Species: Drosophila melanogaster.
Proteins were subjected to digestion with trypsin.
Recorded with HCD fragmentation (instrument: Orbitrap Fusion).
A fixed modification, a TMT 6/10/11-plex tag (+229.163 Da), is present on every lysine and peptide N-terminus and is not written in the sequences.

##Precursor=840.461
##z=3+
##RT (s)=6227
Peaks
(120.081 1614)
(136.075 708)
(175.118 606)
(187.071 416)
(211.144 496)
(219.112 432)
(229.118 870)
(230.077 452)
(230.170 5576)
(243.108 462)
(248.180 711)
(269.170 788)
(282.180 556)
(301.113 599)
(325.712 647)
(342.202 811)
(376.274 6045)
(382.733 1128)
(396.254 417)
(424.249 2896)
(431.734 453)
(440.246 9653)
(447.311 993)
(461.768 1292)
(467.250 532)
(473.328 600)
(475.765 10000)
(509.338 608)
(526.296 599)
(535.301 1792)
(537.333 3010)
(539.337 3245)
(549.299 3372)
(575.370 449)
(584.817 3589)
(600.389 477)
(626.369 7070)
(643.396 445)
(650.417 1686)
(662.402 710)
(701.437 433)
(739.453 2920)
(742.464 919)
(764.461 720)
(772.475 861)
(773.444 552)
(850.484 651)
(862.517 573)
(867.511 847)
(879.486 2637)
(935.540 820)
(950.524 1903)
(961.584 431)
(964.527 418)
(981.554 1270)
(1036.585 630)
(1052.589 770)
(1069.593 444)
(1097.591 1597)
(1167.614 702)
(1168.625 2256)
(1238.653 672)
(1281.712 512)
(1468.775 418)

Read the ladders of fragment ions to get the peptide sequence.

For precursor m/z 840.461 and charge 3+: neutral mass 2518.361 Da.

y series read C-terminus first; origin at water plus a proton (19.018):
y1 376.274: +357.256 = K(+229.16)
y2 539.337: +163.063 = Y
y3 626.369: +87.032 = S
y4 739.453: +113.084 = L/I
y5 867.511: +128.058 = Q
y6 981.554: +114.043 = N
y7 1052.589: +71.035 = A
y8 1167.614: +115.025 = D
y9 1238.653: +71.039 = A
From the final y ion to the whole peptide (MH+): 1280.72 = residues left unassigned

b series read N-terminus first; origin at a proton (1.007):
b2 424.249: +423.242 = a gap that could be G + H, after taking off the terminal +229.16
b3 537.333: +113.084 = L/I
b4 650.417: +113.084 = L/I
b5 764.461: +114.044 = N
b6 879.486: +115.025 = D
b7 950.524: +71.038 = A
b8 1097.591: +147.067 = F
b9 1168.625: +71.034 = A
b10 1281.712: +113.087 = L/I

Together the steps give [423.242]LLNDAFALADANQLSYK, with each open stretch written as its mass. L stands for leucine or isoleucine, which have the same mass.

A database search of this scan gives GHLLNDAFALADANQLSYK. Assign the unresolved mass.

The gap of 423.242 is (+229.16)-GH, calculated 423.243.
Total: 2518.359 Da calculated, 2518.361 Da from the precursor.

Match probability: 99%
Assigned peaks: 376.27: y(1), 539.34: y(2), 626.37: y(3), 739.45: y(4), 867.51: y(5), 981.55: y(6), 1052.59: y(7), 1167.61: y(8), 1238.65: y(9), 424.25: b(2), 537.33: b(3), 269.17: b(3)^2, 650.42: b(4), 325.71: b(4)^2, 764.46: b(5), 382.73: b(5)^2, 879.49: b(6), 440.25: b(6)^2, 950.52: b(7), 475.77: b(7)^2, 1097.59: b(8), 549.30: b(8)^2, 1168.63: b(9), 584.82: b(9)^2, 1281.71: b(10), 850.48: y(5)-NH3, 964.53: y(6)-NH3, 431.73: b(6)-NH3^2, 467.25: b(7)-NH3^2, 396.25: a(2), 509.34: a(3), 1069.59: a(8), 187.07: int(DA), 219.11: int(AF), 230.08: int(ND), 243.11: int(NQ), 301.11: int(NDA), 120.08: F immonium, 136.08: Y immonium, 230.17: cleaved tag